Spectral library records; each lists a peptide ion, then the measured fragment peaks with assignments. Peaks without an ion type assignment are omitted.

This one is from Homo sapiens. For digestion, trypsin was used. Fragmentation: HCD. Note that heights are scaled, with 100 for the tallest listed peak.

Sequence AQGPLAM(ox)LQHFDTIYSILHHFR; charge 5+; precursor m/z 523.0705
110.071 28 H immonium
120.081 62 F immonium
127.086 10 internal GP-CO
136.075 100 Y immonium
155.081 33 internal GP
173.128 20 internal SI-CO
175.119 20 y1
183.076 18 b2-NH3
200.102 34 b2
201.123 6 internal SI
257.124 5 b3
268.165 8 internal GPL
298.655 20 y4++
322.187 17 y2
355.196 24 y5++
358.190 5 y8+++
411.739 11 y6++
455.254 34 y7++
459.247 36 y3
467.261 10 b5
527.778 6 y8-H2O++
536.787 95 y8++
596.305 66 y4
692.013 8 y16+++
704.837 7 b13-H2O++
709.384 29 y5
713.835 6 b13++
715.689 8 y17+++
766.389 7 y12-NH3++
843.425 20 y13++
909.502 7 y7
Probability: 0.99

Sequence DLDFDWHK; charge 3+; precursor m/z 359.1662
101.107 3 K immonium
110.071 12 H immonium
120.081 42 F immonium
129.102 11 y1-H2O
147.112 16 y1
159.091 6 W immonium
201.123 100 a2
227.115 5 y3-NH3++
229.118 12 b2
235.107 56 internal DF-CO
235.629 3 y3++
263.102 11 internal DF
266.160 4 y2-H2O
284.171 6 y2
366.676 29 y5++
415.185 5 y6-H2O++
424.189 31 y6++
439.172 7 internal DWH
470.250 13 y3
585.275 27 y4
Probability: 0.99

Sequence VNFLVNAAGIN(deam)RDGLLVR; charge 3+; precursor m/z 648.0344
101.072 25 internal AG-CO
120.081 93 F immonium
129.066 14 internal AG
158.092 12 y1-NH3
175.119 52 y1
186.087 14 internal NA
186.124 10 a2
197.092 17 b2-NH3
214.119 91 b2
233.166 16 internal FL-CO
234.122 13 internal NF-CO
257.124 28 internal NAA
261.159 11 internal FL
262.118 15 internal NF
333.192 23 a3
356.191 10 internal VNAA
361.188 28 b3
414.756 20 y7++
592.839 13 y11++
628.358 16 y12++
685.382 57 y13++
734.916 100 y14++
791.456 56 y15++
864.992 68 y16++
922.016 28 y17++
Probability: 0.99

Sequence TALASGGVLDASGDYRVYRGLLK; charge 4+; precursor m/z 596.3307
129.104 11 y1-H2O
136.077 11 Y immonium
145.099 43 a2
147.114 5 y1
157.135 16 internal AL-CO
159.078 6 internal AS
173.094 48 b2
185.130 15 internal AL
187.146 7 y3++
201.125 21 internal LD-CO
202.084 9 internal SGG
214.120 6 internal GGV
229.120 14 internal LD
273.122 5 internal ASGG
286.179 17 b3
301.153 11 internal SGGV
375.238 7 y6++
540.283 7 b7-H2O
558.288 4 b7
575.988 6 y15+++
584.359 35 y9++
657.363 5 b8
670.384 12 y11++
713.900 23 y12++
749.419 56 y13++
797.927 7 y14-H2O++
798.431 8 y14-H2O++ 13C
806.933 100 y14++
854.474 5 y15-H2O++
854.972 7 y15-H2O++ 13C
863.476 93 y15++
913.010 9 y16++
941.516 13 y17++
970.033 23 y18++
1013.551 27 y19++
1049.070 8 y20++
Probability: 0.99

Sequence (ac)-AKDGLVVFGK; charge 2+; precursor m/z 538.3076
120.080 17 F immonium
129.102 31 y1-H2O
130.086 14 y1-NH3
143.117 3 internal GL-CO
147.112 17 y1
171.112 13 internal GL
186.123 13 y2-H2O
204.133 43 y2
214.153 3 a2
219.148 3 internal VF-CO
225.122 28 b2-NH3
242.148 48 b2
247.143 3 internal VF
270.179 15 internal GLV
286.138 47 internal DGL
351.200 96 y3
357.174 24 b3
369.246 8 internal GLVV
385.206 43 internal DGLV
450.269 58 y4
549.338 20 y5
626.347 4 b6
662.416 3 y6
719.440 53 y7
816.451 6 y8-H2O
817.446 7 y8-NH3
834.467 100 y8
Probability: 0.85
Other contenders: AK(ac)DGLVVFGK (0.15)